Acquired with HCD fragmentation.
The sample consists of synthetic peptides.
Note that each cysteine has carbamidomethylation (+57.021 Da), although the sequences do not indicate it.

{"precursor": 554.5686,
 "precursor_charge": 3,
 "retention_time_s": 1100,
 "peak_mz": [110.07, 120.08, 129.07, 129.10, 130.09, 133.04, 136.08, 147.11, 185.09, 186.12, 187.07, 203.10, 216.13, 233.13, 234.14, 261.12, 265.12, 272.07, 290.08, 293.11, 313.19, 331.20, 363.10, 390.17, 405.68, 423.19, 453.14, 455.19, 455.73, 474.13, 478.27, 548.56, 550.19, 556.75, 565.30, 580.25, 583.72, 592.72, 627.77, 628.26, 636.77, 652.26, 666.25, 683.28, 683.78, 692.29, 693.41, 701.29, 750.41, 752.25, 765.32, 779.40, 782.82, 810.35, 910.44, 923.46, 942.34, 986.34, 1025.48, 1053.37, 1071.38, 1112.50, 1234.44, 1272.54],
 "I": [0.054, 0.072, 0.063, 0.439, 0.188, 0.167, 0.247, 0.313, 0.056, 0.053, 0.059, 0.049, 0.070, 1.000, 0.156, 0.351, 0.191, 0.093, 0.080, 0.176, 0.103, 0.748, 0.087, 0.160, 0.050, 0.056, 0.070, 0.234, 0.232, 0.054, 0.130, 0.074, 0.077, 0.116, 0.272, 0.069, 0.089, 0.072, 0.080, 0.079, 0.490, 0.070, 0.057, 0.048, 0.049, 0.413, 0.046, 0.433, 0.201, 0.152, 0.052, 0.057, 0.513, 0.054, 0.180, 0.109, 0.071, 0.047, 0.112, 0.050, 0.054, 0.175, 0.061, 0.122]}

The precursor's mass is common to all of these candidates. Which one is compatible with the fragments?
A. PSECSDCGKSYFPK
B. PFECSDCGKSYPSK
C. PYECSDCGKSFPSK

Option C. Matched ions (b and y): 3 for A, 5 for B and 20 for C.

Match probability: 0.99
Explained peaks: 120.08 -> immonium F, 129.10 -> y1-18, 130.09 -> y1-17, 133.04 -> immonium C(cam), 136.08 -> immonium Y, 147.11 -> y1, 185.09 -> internal PS, 186.12 -> internal GK, 216.13 -> y2-18, 233.13 -> a2, 234.14 -> y2, 261.12 -> b2, 265.12 -> internal YE-28, 272.07 -> internal EC-18, 290.08 -> internal EC, 293.11 -> internal YE, 313.19 -> y3-18, 331.20 -> y3, 363.10 -> internal CSD, 390.17 -> b3, 453.14 -> internal YEC, 455.73 -> y8^2, 478.27 -> y4, 548.56 -> precursor-18^3, 556.75 -> y10^2, 565.30 -> y5, 583.72 -> b10-18^2, 592.72 -> b10^2, 627.77 -> y11-18^2, 628.26 -> y11-17^2, 636.77 -> y11^2, 666.25 -> b11^2, 692.29 -> y12-18^2, 701.29 -> y12^2, 750.41 -> y7, 752.25 -> b6, 782.82 -> y13^2, 910.44 -> y8, 1025.48 -> y9, 1112.50 -> y10, 1272.54 -> y11